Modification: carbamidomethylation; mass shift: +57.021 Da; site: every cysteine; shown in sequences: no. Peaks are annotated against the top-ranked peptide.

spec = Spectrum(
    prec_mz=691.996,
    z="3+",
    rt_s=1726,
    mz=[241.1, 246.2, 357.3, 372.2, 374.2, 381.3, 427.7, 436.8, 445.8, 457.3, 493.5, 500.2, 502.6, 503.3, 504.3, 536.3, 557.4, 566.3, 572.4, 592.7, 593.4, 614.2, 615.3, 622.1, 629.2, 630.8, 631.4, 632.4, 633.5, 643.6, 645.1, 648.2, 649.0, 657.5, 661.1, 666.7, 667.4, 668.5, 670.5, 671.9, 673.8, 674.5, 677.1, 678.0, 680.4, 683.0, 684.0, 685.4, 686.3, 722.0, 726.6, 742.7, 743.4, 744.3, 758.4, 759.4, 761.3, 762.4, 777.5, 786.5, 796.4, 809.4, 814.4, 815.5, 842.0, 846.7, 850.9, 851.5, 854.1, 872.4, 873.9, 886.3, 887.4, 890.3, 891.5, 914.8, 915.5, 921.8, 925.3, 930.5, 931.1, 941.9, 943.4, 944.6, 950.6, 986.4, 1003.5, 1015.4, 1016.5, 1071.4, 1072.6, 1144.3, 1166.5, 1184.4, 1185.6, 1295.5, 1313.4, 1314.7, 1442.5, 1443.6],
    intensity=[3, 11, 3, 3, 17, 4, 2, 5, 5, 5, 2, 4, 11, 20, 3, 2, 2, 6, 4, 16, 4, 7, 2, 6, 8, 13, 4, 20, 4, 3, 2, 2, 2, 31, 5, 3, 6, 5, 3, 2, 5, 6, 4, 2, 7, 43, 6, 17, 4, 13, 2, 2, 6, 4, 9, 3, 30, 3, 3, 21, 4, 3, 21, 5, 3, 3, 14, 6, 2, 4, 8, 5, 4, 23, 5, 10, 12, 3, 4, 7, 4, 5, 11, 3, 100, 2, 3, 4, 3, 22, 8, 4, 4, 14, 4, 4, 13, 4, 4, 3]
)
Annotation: 246.2 is y2 +AR; 374.2 is y3 +Q; 503.3 is y4 +E; 632.4 is y5 +E; 761.3 is y6 +E; 890.3 is y7 +E; 1003.5 is y8 +L; 502.6 is y8^2; 566.3 is y9^2 +Q; 630.8 is y10^2 +E; 809.4 is y13^2 +DLE; 873.9 is y14^2 +E; 930.5 is y15^2 +I; 457.3 is b4; 572.4 is b5 +D; 685.4 is b6 +L; 814.4 is b7 +E; 943.4 is b8 +E; 1071.4 is b9 +Q; 1184.4 is b10 +L; 592.7 is b10^2; 1313.4 is b11 +E; 657.5 is b11^2; 1442.5 is b12 +E; 722.0 is b12^2; 850.9 is b14^2 +EE; 914.8 is b15^2 +Q; 950.6 is b16^2 +A; 872.4 is y7-H2O; 796.4 is b7-H2O; 786.5 is b13^2 or a7; 504.3 is y4 iso1; 633.5 is y5 iso1; 686.3 is b6 iso1; 762.4 is y6 iso1; 815.5 is b7 iso1; 891.5 is y7 iso1; 944.6 is b8 iso1; 1072.6 is b9 iso1; 1185.6 is b10 iso1; 1443.6 is b12 iso1
Rank 1: LTIEDLEEQLEEEEQAR, very high
Modifications: none | Formula: C86H140N22O37 | Explained intensity: 66% | Residues the ladder does not order: L1-T2

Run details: Organism(s): Doryteuthis pealeii. Recorded for this sample: extract: SDS-PAGE in-gel tryptic digest. Protein digestion was performed with trypsin. Spectra were recorded on LTQ Orbitrap using CID fragmentation. Expect fragment mass errors of up to 0.5 m/z.